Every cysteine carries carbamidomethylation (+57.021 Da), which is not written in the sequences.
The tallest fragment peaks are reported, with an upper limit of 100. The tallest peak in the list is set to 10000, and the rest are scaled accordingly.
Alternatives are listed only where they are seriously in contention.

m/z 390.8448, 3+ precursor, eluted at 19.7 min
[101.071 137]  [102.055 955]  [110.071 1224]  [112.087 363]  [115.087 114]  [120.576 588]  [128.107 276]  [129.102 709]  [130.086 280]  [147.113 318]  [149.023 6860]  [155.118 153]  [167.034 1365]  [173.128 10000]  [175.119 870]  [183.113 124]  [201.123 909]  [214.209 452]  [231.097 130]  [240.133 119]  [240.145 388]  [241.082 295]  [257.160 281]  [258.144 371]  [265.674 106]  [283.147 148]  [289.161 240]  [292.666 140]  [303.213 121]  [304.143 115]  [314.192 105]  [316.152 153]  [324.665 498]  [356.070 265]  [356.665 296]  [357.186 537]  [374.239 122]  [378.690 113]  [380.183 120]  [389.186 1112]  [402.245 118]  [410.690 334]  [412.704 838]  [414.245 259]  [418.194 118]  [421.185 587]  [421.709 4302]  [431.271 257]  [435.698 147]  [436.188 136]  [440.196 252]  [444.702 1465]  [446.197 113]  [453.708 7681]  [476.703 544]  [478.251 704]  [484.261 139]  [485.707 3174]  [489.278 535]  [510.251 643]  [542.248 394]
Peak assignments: 102.055 immonium E | 112.087 immonium R-NH3 | 173.128 a2 | 175.119 y1 | 183.113 b2-H2O | 201.123 b2 | 283.147 y4++ | 314.192 y2-NH3 | 324.665 y5-CH4SO++ | 356.665 y5++ | 389.186 y6-CH4SO++ | 421.185 y6++ | 453.708 y7-CH4SO++ | 476.703 y7-H2O++ | 478.251 y3 | 485.707 y7++ | 510.251 y8-CH4SO++ | 542.248 y8++
Match: SLEEM(ox)SM(ox)RR
Certainty: 0.99
Could also be: n/a
Formula: C44H79N15O18S2 | Calculated mass: 1169.5169 Da | Bonds covered: 7 of 8 | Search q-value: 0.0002 | From protein: Unconventional myosin-XVIIIa (Myo18a, Q9JMH9) | Location: 35-43 | Species: Mus musculus | Neutral mass: 1169.513 Da | Order taken from the database: M7-R8

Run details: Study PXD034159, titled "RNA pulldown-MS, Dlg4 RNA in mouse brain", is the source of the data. The sample material stems from Mus musculus. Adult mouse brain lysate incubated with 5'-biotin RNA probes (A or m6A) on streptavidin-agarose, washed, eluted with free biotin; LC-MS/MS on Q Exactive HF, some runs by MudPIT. Conditions of this sample: material: brain lysate; extract: RNA pulldown eluate (biotin elution). The proteins had been digested by trypsin. The peptides were measured on Q Exactive HF.